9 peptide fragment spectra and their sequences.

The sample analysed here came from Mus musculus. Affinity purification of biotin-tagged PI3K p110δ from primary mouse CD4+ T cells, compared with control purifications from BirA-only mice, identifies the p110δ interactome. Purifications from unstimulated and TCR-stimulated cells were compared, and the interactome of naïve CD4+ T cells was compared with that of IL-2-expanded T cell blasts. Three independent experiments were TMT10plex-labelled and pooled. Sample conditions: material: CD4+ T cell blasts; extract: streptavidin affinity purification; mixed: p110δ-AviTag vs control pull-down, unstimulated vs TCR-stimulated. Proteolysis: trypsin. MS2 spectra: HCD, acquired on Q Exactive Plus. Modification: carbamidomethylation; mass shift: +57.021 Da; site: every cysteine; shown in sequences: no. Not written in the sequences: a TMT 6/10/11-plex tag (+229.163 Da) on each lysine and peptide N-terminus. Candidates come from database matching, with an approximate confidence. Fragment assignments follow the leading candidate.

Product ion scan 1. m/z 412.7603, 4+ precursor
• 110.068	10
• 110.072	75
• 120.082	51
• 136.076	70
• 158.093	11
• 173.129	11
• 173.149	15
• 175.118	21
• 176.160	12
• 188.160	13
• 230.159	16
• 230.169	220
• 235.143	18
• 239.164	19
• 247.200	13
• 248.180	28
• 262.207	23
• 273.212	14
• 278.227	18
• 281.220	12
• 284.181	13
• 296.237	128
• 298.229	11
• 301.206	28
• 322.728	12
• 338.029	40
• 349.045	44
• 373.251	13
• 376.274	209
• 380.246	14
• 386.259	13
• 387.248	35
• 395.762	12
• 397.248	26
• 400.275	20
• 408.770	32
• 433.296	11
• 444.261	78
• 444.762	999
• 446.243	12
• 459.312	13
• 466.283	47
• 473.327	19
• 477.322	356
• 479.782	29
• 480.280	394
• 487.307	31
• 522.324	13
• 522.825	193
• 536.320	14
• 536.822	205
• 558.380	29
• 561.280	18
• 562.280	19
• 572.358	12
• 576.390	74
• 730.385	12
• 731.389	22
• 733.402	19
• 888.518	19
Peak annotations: [(376.27, "y(1)"), (477.32, "y(2)"), (239.16, "y(2)++"), (576.39, "y(3)"), (322.73, "b(2)++"), (387.25, "b(3)++"), (888.52, "b(4)"), (444.76, "b(4)++"), (480.28, "b(5)++"), (536.82, "b(6)++"), (459.31, "y(2)-H2O"), (230.16, "y(2)-H2O++"), (558.38, "y(3)-H2O"), (487.31, "internal KE"), (230.17, "tag ion")]
Top hit: GKEDALVTK - secure, 99%

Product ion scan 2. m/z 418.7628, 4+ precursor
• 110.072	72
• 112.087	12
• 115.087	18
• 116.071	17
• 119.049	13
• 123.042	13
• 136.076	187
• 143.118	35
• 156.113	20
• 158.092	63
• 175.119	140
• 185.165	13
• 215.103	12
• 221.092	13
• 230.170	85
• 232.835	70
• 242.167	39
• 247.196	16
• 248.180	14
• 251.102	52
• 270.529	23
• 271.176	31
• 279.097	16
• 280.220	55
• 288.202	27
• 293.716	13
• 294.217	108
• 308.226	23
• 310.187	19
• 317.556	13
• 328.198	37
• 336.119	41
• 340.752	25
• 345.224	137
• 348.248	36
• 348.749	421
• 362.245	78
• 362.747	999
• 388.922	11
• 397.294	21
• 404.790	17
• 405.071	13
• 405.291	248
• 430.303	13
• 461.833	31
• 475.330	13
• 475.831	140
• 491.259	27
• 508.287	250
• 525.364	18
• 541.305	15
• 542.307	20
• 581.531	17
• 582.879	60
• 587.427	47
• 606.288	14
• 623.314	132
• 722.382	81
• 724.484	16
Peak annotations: [(175.12, "y(1)"), (288.20, "y(2)"), (345.22, "y(3)"), (508.29, "y(4)"), (623.31, "y(5)"), (722.38, "y(6)"), (587.43, "b(1)"), (294.22, "b(1)++"), (724.48, "b(2)"), (362.75, "b(2)++"), (242.17, "b(2)+++"), (475.83, "b(4)++"), (317.56, "b(4)+++"), (525.36, "b(5)++"), (582.88, "b(6)++"), (388.92, "b(6)+++"), (158.09, "y(1)-NH3"), (271.18, "y(2)-NH3"), (328.20, "y(3)-NH3"), (491.26, "y(4)-NH3"), (606.29, "y(5)-NH3"), (215.10, "internal VD"), (221.09, "internal YG"), (251.10, "internal DY-CO"), (279.10, "internal DY"), (336.12, "internal DYG"), (110.07, "immonium H"), (112.09, "immonium R-NH3"), (136.08, "immonium Y"), (230.17, "tag ion")]
Top hit: KHILVDYGLR - secure, 99%

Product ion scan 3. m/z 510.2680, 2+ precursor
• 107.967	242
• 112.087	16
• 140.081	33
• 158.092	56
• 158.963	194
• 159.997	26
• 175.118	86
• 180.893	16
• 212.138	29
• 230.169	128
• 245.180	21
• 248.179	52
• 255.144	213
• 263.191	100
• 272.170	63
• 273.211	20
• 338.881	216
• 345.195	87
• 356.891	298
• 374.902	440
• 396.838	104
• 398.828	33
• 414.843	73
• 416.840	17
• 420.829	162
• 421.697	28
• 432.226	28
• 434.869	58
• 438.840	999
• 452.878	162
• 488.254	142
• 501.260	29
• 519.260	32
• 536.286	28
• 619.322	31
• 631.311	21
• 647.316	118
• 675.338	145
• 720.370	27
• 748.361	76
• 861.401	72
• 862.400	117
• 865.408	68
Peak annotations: [(175.12, "y(1)"), (272.17, "y(2)"), (675.34, "y(6)"), (345.20, "b(1)"), (432.23, "b(2)"), (519.26, "b(3)"), (647.32, "b(4)"), (748.36, "b(5)"), (158.09, "y(1)-NH3"), (255.14, "y(2)-NH3"), (619.32, "a(4)"), (720.37, "a(5)"), (501.26, "precursor-H2O++"), (112.09, "immonium R-NH3"), (230.17, "tag ion")]
Top hit: DSSQTPR - secure, 99%

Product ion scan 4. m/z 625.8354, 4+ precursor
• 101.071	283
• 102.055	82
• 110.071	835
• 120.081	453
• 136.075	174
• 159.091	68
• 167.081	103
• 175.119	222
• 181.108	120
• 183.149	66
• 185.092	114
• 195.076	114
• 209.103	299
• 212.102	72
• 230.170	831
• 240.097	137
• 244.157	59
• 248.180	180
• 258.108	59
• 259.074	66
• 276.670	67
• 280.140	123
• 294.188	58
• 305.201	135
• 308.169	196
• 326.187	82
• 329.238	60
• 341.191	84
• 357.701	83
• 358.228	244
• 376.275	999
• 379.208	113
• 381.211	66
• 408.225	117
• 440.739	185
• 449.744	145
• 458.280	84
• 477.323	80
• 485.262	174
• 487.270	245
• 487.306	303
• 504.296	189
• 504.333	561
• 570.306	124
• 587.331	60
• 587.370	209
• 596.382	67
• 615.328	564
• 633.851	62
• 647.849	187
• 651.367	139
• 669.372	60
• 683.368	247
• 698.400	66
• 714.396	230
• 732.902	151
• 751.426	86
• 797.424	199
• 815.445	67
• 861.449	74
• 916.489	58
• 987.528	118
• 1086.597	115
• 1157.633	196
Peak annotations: [(376.28, "y(1)"), (504.33, "y(2)"), (651.37, "y(3)"), (326.19, "y(3)++"), (358.23, "b(1)"), (487.27, "b(2)"), (615.33, "b(3)"), (714.40, "b(4)"), (815.45, "b(5)"), (916.49, "b(6)"), (987.53, "b(7)"), (1086.60, "b(8)"), (1157.63, "b(9)"), (647.85, "b(10)++"), (683.37, "b(11)++"), (732.90, "b(12)++"), (797.42, "b(13)++"), (861.45, "b(14)++"), (487.31, "y(2)-NH3"), (244.16, "y(2)-NH3++"), (587.37, "y(3)-CH4SO"), (294.19, "y(3)-CH4SO++"), (587.33, "a(3)"), (181.11, "internal AH-CO"), (209.10, "internal AH"), (240.10, "internal EQ-H2O"), (258.11, "internal EQ"), (280.14, "internal AHA"), (308.17, "internal VAH"), (379.21, "internal AVAH"), (101.07, "immonium Q"), (102.06, "immonium E"), (110.07, "immonium H"), (230.17, "tag ion")]
Top hit: QEQVTTAVAHAVEQQM[+15.9949]QK - secure, 99%

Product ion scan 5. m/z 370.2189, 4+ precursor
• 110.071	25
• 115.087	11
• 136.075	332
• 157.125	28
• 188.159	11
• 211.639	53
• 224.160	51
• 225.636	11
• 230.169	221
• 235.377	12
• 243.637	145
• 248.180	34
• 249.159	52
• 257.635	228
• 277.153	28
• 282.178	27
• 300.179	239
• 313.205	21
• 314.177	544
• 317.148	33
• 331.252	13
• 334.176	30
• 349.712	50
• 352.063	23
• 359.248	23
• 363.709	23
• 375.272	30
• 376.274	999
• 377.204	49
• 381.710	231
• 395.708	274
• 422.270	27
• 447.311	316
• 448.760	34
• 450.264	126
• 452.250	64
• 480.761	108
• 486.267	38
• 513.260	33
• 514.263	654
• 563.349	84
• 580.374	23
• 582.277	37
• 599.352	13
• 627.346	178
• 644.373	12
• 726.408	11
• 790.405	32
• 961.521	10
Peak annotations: [(376.27, "y(1)"), (447.31, "y(2)"), (224.16, "y(2)++"), (377.20, "b(1)"), (514.26, "b(2)"), (257.64, "b(2)++"), (627.35, "b(3)"), (314.18, "b(3)++"), (790.41, "b(4)"), (395.71, "b(4)++"), (452.25, "b(5)++"), (480.76, "b(6)++"), (359.25, "y(1)-NH3"), (450.26, "b(2)-CH4SO"), (563.35, "b(3)-CH4SO"), (726.41, "b(4)-CH4SO"), (486.27, "a(2)"), (599.35, "a(3)"), (249.16, "internal LY-CO"), (277.15, "internal LY"), (334.18, "internal YLG"), (110.07, "immonium H"), (136.08, "immonium Y"), (230.17, "tag ion")]
Top hit: M[+15.9949]HLYLGAAK - secure, 99%

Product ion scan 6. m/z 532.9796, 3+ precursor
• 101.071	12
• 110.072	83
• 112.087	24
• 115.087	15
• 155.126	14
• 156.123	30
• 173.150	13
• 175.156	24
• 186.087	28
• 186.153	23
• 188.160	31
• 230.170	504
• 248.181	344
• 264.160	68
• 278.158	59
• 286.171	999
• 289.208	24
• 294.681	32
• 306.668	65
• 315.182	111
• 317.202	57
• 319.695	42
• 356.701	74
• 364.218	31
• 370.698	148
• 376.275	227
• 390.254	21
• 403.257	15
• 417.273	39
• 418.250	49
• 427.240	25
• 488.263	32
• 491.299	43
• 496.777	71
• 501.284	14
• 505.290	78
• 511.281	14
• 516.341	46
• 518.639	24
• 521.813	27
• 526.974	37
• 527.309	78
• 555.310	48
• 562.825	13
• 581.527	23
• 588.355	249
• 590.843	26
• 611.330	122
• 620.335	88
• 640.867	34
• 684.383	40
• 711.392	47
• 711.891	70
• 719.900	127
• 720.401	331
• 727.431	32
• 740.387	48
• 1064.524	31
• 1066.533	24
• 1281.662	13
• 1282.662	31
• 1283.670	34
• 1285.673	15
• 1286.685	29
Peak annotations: [(376.28, "y(1)"), (491.30, "y(2)"), (588.36, "y(3)"), (294.68, "y(3)++"), (521.81, "y(7)++"), (640.87, "y(9)++"), (317.20, "b(1)"), (418.25, "b(2)"), (555.31, "b(3)"), (278.16, "b(3)++"), (306.67, "b(4)++"), (740.39, "b(5)"), (370.70, "b(5)++"), (427.24, "b(6)++"), (505.29, "b(7)++"), (611.33, "b(9)++"), (286.17, "y(3)-NH3++"), (727.43, "y(4)-NH3"), (364.22, "y(4)-NH3++"), (496.78, "b(7)-NH3++"), (289.21, "a(1)"), (390.25, "a(2)"), (526.97, "precursor-H2O+++"), (186.09, "internal GQ"), (101.07, "immonium Q"), (110.07, "immonium H"), (112.09, "immonium R-NH3"), (230.17, "tag ion")]
Top hit: STHGQLRPDK - secure, 99%

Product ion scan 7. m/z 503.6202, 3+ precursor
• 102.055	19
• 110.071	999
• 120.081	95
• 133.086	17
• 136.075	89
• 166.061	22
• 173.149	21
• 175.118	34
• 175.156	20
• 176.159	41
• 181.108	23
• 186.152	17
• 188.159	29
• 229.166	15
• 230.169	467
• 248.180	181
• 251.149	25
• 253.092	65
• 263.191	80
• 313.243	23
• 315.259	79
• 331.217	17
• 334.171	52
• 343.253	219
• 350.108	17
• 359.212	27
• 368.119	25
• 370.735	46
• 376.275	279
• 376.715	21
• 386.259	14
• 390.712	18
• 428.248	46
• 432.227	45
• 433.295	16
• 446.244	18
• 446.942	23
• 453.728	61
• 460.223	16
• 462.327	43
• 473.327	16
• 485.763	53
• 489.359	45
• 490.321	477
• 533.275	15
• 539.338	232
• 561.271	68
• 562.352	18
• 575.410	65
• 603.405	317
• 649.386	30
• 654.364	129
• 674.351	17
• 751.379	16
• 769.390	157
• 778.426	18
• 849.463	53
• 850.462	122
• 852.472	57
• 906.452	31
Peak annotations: [(376.28, "y(1)"), (539.34, "y(2)"), (654.36, "y(3)"), (769.39, "y(4)"), (906.45, "y(5)"), (453.73, "y(5)++"), (343.25, "b(1)"), (490.32, "b(2)"), (603.41, "b(3)"), (370.74, "b(4)++"), (428.25, "b(5)++"), (485.76, "b(6)++"), (751.38, "y(4)-H2O"), (315.26, "a(1)"), (462.33, "a(2)"), (575.41, "a(3)"), (251.15, "internal IH"), (253.09, "internal HD"), (368.12, "internal HDD"), (110.07, "immonium H"), (120.08, "immonium F"), (136.08, "immonium Y"), (230.17, "tag ion")]
Top hit: IFIHDDYK - secure, 99%

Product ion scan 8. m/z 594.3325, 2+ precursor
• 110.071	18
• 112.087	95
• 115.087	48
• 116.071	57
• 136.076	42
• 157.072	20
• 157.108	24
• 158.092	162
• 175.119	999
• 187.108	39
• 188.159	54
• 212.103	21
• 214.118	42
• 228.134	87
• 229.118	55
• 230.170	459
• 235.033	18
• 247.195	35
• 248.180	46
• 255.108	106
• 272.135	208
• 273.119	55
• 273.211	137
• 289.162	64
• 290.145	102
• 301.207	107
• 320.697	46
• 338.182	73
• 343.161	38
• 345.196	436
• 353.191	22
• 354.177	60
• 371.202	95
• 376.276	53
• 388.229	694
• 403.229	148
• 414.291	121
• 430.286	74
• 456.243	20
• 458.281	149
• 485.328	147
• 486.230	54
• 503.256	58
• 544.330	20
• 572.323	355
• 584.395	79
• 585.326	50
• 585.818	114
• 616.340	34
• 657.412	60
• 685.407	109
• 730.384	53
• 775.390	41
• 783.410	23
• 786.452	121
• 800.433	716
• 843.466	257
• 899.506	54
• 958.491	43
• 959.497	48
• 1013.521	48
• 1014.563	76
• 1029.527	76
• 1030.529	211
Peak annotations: [(175.12, "y(1)"), (289.16, "y(2)"), (388.23, "y(3)"), (503.26, "y(4)"), (616.34, "y(5)"), (730.38, "y(6)"), (843.47, "y(7)"), (345.20, "b(1)"), (458.28, "b(2)"), (572.32, "b(3)"), (685.41, "b(4)"), (800.43, "b(5)"), (899.51, "b(6)"), (157.11, "y(1)-H2O"), (158.09, "y(1)-NH3"), (272.14, "y(2)-NH3"), (371.20, "y(3)-NH3"), (486.23, "y(4)-NH3"), (783.41, "b(5)-NH3"), (430.29, "a(2)"), (544.33, "a(3)"), (657.41, "a(4)"), (585.33, "precursor-H2O++"), (585.82, "precursor-NH3++"), (214.12, "internal VN"), (228.13, "internal IN"), (229.12, "internal LD"), (343.16, "internal NLD"), (456.24, "internal INLD"), (112.09, "immonium R-NH3"), (230.17, "tag ion")]
Top hit: DINLDVNR - secure, 99%

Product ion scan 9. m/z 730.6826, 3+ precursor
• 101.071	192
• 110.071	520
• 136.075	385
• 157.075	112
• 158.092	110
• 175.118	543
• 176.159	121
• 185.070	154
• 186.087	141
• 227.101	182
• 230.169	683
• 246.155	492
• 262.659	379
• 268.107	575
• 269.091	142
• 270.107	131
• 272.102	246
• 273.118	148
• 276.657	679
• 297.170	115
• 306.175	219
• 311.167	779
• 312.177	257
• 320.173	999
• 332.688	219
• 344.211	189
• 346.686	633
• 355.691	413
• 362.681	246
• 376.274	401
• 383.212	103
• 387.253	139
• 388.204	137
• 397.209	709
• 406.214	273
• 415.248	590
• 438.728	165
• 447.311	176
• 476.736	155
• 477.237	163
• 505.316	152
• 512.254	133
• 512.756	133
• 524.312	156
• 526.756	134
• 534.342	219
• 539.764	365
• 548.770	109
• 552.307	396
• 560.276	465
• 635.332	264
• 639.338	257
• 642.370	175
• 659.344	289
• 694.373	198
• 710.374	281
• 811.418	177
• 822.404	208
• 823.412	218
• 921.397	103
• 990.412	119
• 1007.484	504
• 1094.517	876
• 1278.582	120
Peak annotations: [(376.27, "y(1)"), (447.31, "y(2)"), (534.34, "y(3)"), (694.37, "y(4)"), (823.41, "y(5)"), (921.40, "b(7)"), (990.41, "b(8)-H2O"), (230.17, "tag ion")]
Top hit: ESTSGDDSVM[+15.9949]IECSAK - probable, 90%